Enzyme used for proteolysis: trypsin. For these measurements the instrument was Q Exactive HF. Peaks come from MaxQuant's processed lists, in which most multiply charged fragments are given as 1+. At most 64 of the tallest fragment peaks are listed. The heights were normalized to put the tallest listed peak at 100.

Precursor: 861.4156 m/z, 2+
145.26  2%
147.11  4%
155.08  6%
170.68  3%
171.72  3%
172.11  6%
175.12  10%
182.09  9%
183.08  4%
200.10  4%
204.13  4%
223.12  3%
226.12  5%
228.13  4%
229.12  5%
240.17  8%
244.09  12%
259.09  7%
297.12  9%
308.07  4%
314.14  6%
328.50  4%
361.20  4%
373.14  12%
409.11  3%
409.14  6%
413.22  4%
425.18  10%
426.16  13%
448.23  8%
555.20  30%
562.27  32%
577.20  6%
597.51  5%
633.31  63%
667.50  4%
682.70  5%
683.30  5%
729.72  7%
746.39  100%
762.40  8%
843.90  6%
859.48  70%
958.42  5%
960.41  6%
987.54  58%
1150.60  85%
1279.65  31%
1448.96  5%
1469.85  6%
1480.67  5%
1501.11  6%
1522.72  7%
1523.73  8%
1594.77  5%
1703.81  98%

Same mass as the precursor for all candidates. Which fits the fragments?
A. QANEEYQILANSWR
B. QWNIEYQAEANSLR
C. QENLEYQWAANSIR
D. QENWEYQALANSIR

Option A: QANEEYQILANSWR.

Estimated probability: 99%
Assigned peaks: a2+ (172.11), y1+ (175.12), b2-H2O+ (182.09), b2-NH3+ (183.08), b2+ (200.10), internal-NE (244.09), internal-EE (259.09), b3-NH3+ (297.12), b3+ (314.14), y2+ (361.20), internal-NEE (373.14), b4-H2O+ (425.18), b4-NH3+ (426.16), y3+ (448.23), b5-NH3+ (555.20), y4+ (562.27), y5+ (633.31), y6+ (746.39), y7+ (859.48), b8-H2O+ (958.42), y8+ (987.54), y9+ (1150.60), y10+ (1279.65), y12+ (1522.72), y12+ M+1 (1523.73)